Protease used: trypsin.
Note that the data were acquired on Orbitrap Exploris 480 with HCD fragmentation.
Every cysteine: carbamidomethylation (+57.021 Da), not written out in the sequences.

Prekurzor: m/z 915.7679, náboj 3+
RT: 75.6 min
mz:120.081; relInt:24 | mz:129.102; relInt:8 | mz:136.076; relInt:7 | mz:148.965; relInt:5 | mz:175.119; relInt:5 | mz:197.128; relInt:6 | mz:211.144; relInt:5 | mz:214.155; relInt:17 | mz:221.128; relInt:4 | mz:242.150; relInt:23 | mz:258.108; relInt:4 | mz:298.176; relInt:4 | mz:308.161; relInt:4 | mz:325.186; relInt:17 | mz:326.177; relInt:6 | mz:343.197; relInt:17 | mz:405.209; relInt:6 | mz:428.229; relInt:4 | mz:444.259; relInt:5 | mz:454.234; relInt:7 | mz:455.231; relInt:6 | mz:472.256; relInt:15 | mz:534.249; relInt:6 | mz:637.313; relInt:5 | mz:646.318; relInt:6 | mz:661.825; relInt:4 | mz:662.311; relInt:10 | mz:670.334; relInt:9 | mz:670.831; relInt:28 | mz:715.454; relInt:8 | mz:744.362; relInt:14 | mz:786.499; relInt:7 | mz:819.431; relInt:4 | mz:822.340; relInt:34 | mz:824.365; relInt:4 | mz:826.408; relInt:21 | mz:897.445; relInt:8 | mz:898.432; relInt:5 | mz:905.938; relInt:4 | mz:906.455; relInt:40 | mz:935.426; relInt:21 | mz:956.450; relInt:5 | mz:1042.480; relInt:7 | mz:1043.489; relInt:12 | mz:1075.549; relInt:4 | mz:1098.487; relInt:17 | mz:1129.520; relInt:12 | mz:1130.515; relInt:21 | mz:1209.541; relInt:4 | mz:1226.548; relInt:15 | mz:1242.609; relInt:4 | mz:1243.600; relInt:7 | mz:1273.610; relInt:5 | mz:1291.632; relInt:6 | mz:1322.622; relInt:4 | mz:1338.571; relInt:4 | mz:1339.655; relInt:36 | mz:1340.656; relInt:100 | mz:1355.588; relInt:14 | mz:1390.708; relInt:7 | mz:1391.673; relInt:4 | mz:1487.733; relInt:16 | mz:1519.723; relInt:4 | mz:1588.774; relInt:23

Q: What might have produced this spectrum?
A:
1. KVQVFLAECDTVEQYICQETER | confident

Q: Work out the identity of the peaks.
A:
y1+	175.119
y3+	405.209
y4+	534.249
y5+	662.311
y6+	822.340
y7+	935.426
y8+	1098.487
y9+	1226.548
y10+	1355.588
b6+	715.454
b7+	786.499
b9+	1075.549
b11+	1291.632
b11++	646.318
b12+	1390.708
b13+	1519.723
b15++	905.938
b17++	1042.480
y10-NH3+	1338.571
b2-NH3+	211.144
b11-H2O+	1273.610
b11-H2O++	637.313
immonium F	120.081
immonium Y	136.076

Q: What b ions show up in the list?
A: b6, b7, b9, b11, b12, b13, b15 and b17.

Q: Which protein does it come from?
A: BAG family molecular chaperone regulator 1 (Bag1, Q60739), residues 324 to 345.